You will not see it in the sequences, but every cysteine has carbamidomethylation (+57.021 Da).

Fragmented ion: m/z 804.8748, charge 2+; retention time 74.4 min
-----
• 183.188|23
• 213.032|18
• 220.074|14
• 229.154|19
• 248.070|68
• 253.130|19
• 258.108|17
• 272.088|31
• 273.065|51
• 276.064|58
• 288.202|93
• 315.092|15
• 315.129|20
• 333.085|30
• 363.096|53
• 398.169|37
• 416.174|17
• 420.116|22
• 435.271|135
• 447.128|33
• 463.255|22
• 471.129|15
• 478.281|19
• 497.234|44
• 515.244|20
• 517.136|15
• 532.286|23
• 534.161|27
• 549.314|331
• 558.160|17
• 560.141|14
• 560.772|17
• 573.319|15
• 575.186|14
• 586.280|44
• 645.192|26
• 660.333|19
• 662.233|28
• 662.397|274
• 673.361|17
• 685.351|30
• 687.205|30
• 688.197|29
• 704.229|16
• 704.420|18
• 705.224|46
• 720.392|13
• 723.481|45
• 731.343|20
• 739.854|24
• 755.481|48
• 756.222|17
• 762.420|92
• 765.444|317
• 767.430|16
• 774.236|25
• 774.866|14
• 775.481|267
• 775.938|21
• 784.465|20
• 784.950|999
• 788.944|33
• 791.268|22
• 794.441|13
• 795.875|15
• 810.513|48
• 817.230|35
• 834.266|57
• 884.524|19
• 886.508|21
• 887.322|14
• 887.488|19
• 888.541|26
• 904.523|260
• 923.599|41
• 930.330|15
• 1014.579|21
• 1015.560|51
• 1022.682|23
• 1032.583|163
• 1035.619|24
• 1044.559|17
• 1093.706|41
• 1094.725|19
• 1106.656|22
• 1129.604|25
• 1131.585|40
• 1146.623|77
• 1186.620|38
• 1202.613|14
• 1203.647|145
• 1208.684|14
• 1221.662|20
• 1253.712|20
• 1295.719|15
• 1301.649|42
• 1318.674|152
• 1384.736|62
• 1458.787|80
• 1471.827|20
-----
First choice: [Carbamyl]-SCDGNQELLNFLR
ID confidence: almost certain, 99%
Mods: carbamylation on the N-terminus
Chemical formula: C66H105N21O24S
Calculated mass: 1607.7362 Da
Mass error: -0.7 ppm
Protein: Tyrosine-protein kinase BAZ1B (BAZ1B, Q9UIG0)
Position in protein: 1044-1056
Taxon: Homo sapiens
Interpreted peaks: internal-CD-CO (248.070) | internal-QE (258.108) | b2-H2O (273.065) | internal-CD (276.064) | y2 (288.202) | internal-CDG (333.085) | y3 (435.271) | internal-CDGN (447.128) | y4-NH3 (532.286) | y4 (549.314) | b5-NH3 (560.141) | y5 (662.397) | b6-NH3 (688.197) | b6 (705.224) | y12-NH3++ (731.343) | y12++ (739.854) | y6 (775.481) | precursor-H2O++ (795.875) | b7 (834.266) | y7-H2O (886.508) | y7 (904.523) | b8-NH3 (930.330) | y8-H2O (1014.579) | y8-NH3 (1015.560) | y8 (1032.583) | y9-NH3 (1129.604) | y9 (1146.623) | y10-NH3 (1186.620) | y10 (1203.647) | y11-NH3 (1301.649) | y11 (1318.674)

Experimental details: Organism(s): Homo sapiens. The sample: strain: BT-474; material: cultured breast cancer cells; extract: full proteome, hydrophilic strong anion exchange fractionation; fraction: 10. Peptides were generated by digestion with trypsin. Tandem mass spectra were obtained by HCD.